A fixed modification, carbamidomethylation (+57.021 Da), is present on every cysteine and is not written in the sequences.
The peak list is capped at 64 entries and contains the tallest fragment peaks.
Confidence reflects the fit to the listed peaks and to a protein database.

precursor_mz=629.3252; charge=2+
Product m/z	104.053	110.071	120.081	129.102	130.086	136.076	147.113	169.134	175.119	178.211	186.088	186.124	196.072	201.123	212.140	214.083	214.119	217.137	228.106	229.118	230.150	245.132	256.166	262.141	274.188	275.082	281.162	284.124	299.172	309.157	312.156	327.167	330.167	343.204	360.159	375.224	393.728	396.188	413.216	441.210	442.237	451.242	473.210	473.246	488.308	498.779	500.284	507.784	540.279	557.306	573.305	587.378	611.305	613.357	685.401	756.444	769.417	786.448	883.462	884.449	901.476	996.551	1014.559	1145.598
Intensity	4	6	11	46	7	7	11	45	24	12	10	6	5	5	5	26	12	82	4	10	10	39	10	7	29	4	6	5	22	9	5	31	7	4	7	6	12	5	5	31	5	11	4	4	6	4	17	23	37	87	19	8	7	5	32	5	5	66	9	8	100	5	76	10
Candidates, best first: unknown

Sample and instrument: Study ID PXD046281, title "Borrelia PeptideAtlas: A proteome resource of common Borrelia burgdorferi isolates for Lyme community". Organism of origin: Borreliella burgdorferi. Sample details: run type: fraction series; strain: B31-5A4; extract: total proteome, high pH reversed-phase fractionation; fraction: fraction 6.